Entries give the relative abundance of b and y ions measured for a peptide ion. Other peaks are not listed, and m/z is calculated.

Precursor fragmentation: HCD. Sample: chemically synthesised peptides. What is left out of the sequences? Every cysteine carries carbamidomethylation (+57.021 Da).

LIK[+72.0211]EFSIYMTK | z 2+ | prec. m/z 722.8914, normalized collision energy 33
#1 147.113=23 [y1]
#2 227.175=24 [b2]
#3 248.160=41 [y2]
#4 379.201=43 [y3]
#5 427.292=34 [b3]
#6 542.264=70 [y4]
#7 556.334=7 [b4]
#8 609.807=15 [y9++]
#9 655.348=19 [y5]
#10 666.349=5 [y10++]
#11 703.403=1 [b5]
#12 742.380=44 [y6]
#13 790.435=2 [b6]
#14 889.449=76 [y7]
#15 1018.491=93 [y8]
#16 1218.608=100 [y9]
#17 1331.692=6 [y10]

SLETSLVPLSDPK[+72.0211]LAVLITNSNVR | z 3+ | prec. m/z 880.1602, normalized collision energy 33
#1 175.119=14 [y1]
#2 201.123=25 [b2]
#3 274.187=4 [y2]
#4 330.166=13 [b3]
#5 388.230=6 [y3]
#6 431.214=14 [b4]
#7 475.262=12 [y4]
#8 518.246=8 [b5]
#9 589.305=32 [y5]
#10 631.330=17 [b6]
#11 690.353=82 [y6]
#12 730.398=15 [b7]
#13 748.943=14 [y13++]
#14 803.437=89 [y7]
#15 806.457=3 [y14++]
#16 827.451=1 [b8]
#17 906.515=1 [y16++]
#18 916.521=100 [y8]
#19 918.522=12 [b17++]
#20 940.535=1 [b9]
#21 955.041=12 [y17++]
#22 1004.576=3 [y18++]
#23 1015.589=57 [y9]
#24 1027.567=1 [b10]
#25 1086.627=72 [y10]
#26 1142.594=1 [b11]
#27 1199.711=36 [y11]
#28 1239.647=1 [b12]
#29 1399.827=5 [y12]
#30 1439.763=1 [b13]
#31 1496.880=40 [y13]
#32 1611.906=6 [y14]
#33 1698.938=8 [y15]
#34 1812.023=1 [y16]
#35 1909.075=1 [y17]

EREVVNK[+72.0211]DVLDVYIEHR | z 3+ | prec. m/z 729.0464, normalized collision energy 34
#1 175.119=31 [y1]
#2 277.656=3 [y4++]
#3 286.151=4 [b2]
#4 312.178=35 [y2]
#5 359.188=9 [y5++]
#6 408.722=3 [y6++]
#7 415.194=6 [b3]
#8 441.220=23 [y3]
#9 464.248=18 [b7++]
#10 466.235=3 [y7++]
#11 514.262=16 [b4]
#12 521.762=16 [b8++]
#13 522.777=5 [y8++]
#14 554.305=29 [y4]
#15 571.296=4 [b9++]
#16 572.311=4 [y9++]
#17 613.330=36 [b5]
#18 717.368=72 [y5]
#19 727.373=28 [b6]
#20 816.436=48 [y6]
#21 927.489=11 [b7]
#22 931.463=100 [y7]
#23 1042.516=95 [b8]
#24 1044.547=67 [y8]
#25 1141.585=31 [b9]
#26 1143.616=21 [y9]
#27 1254.669=4 [b10]
#28 1258.643=11 [y10]
#29 1369.696=24 [b11]
#30 1468.764=4 [b12]

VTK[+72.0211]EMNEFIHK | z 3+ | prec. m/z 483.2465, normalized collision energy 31
#1 147.113=52 [y1]
#2 201.123=55 [b2]
#3 265.645=5 [b4++]
#4 272.666=17 [y4++]
#5 284.172=100 [y2]
#6 331.165=2 [b5++]
#7 388.186=2 [b6++]
#8 394.208=4 [y6++]
#9 397.256=20 [y3]
#10 401.239=8 [b3]
#11 459.729=9 [y7++]
#12 524.250=4 [y8++]
#13 526.242=1 [b8++]
#14 530.282=33 [b4]
#15 544.324=32 [y4]
#16 624.308=30 [y9++]
#17 661.323=5 [b5]
#18 673.367=25 [y5]
#19 674.832=28 [y10++]
#20 775.365=2 [b6]
#21 787.410=27 [y6]
#22 904.408=2 [b7]
#23 918.450=34 [y7]
#24 1047.493=43 [y8]
#25 1051.476=1 [b8]
#26 1247.609=1 [y9]

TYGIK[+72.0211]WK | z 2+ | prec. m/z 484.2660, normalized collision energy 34
#1 147.113=12 [y1]
#2 265.118=13 [b2]
#3 322.140=9 [b3]
#4 333.192=44 [y2]
#5 533.308=42 [y3]
#6 646.392=9 [y4]
#7 703.414=100 [y5]
#8 866.477=9 [y6]

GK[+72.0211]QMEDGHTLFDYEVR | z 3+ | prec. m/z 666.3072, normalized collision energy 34
#1 175.119=53 [y1]
#2 258.145=93 [b2]
#3 274.187=63 [y2]
#4 386.203=20 [b3]
#5 403.230=9 [y3]
#6 478.201=3 [b8++]
#7 566.293=74 [y4]
#8 590.293=9 [y9++]
#9 618.804=8 [y10++]
#10 676.318=10 [y11++]
#11 681.320=36 [y5]
#12 740.839=12 [y12++]
#13 797.846=13 [b13++]
#14 806.359=28 [y13++]
#15 828.389=74 [y6]
#16 862.367=42 [b14++]
#17 870.388=11 [y14++]
#18 941.473=60 [y7]
#19 955.394=3 [b8]
#20 1042.520=100 [y8]
#21 1179.579=13 [y9]
#22 1236.601=19 [y10]
#23 1351.628=15 [y11]
#24 1480.670=10 [y12]

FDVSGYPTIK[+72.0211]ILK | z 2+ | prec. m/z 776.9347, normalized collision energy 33
#1 147.113=5 [y1]
#2 260.197=5 [y2]
#3 263.103=55 [b2]
#4 362.171=9 [b3]
#5 373.281=6 [y3]
#6 442.794=6 [y7++]
#7 449.203=3 [b4]
#8 506.225=4 [b5]
#9 524.326=1 [y8++]
#10 573.397=19 [y4]
#11 669.288=2 [b6]
#12 686.481=6 [y5]
#13 766.341=3 [b7]
#14 787.529=5 [y6]
#15 884.582=100 [y7]
#16 1047.645=12 [y8]
#17 1104.666=25 [y9]
#18 1191.698=38 [y10]
#19 1290.767=6 [y11]
#20 1405.794=3 [y12]

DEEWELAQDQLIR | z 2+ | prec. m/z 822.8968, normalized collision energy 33
#1 175.119=36 [y1]
#2 245.077=70 [b2]
#3 288.203=17 [y2]
#4 374.119=49 [b3]
#5 401.287=12 [y3]
#6 529.346=37 [y4]
#7 560.199=10 [b4]
#8 644.373=21 [y5]
#9 689.241=14 [b5]
#10 772.431=42 [y6]
#11 802.325=3 [b6]
#12 843.468=100 [y7]
#13 956.552=83 [y8]
#14 1085.595=68 [y9]
#15 1271.674=32 [y10]
#16 1400.717=4 [y11]

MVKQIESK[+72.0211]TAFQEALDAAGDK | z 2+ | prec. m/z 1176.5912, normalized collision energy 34
#1 147.113=90 [y1]
#2 319.161=50 [y3]
#3 390.198=56 [y4]
#4 461.235=100 [y5]
#5 576.262=61 [y6]
#6 689.346=34 [y7]
#7 889.426=46 [y9]
#8 1017.485=32 [y10]
#9 1061.537=29 [y19++]
#10 1164.553=48 [y11]
#11 1235.590=67 [y12]
#12 1336.638=71 [y13]
#13 1623.786=34 [y15]
#14 1752.829=44 [y16]

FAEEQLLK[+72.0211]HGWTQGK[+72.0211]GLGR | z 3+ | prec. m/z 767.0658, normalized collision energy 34
#1 175.119=87 [y1]
#2 219.113=90 [b2]
#3 232.140=16 [y2]
#4 348.155=15 [b3]
#5 402.246=32 [y4]
#6 477.198=9 [b4]
#7 613.314=10 [b10++]
#8 634.828=38 [y11++]
#9 659.383=55 [y6]
#10 734.886=24 [y12++]
#11 787.442=30 [y7]
#12 791.428=21 [y13++]
#13 847.970=18 [y14++]
#14 888.490=60 [y8]
#15 912.000=9 [y15++]
#16 976.521=44 [y16++]
#17 1034.529=9 [b17++]
#18 1041.042=23 [y17++]
#19 1074.569=18 [y9]
#20 1076.561=25 [y18++]
#21 1131.591=100 [y10]
#22 1268.649=69 [y11]
#23 1468.766=20 [y12]
#24 1581.850=9 [y13]

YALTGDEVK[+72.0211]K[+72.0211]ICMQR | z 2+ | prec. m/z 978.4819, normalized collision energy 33
#1 175.119=40 [y1]
#2 235.108=100 [b2]
#3 303.178=13 [y2]
#4 348.192=14 [b3]
#5 434.218=27 [y3]
#6 449.239=12 [b4]
#7 621.288=5 [b6]
#8 750.330=6 [b7]
#9 849.399=6 [b8]
#10 907.449=4 [y6]
#11 1107.565=5 [y7]
#12 1507.724=33 [y11]

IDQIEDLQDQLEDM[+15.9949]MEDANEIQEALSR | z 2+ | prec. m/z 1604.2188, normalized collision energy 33
#1 175.119=23 [y1]
#2 229.118=17 [b2]
#3 262.151=28 [y2]
#4 357.177=100 [b3]
#5 375.235=27 [y3]
#6 446.272=59 [y4]
#7 575.315=40 [y5]
#8 703.373=65 [y6]
#9 714.330=37 [b6]
#10 816.457=33 [y7]
#11 1059.543=24 [y9]
#12 1130.580=43 [y10]
#13 1245.607=37 [y11]
#14 1374.650=35 [y12]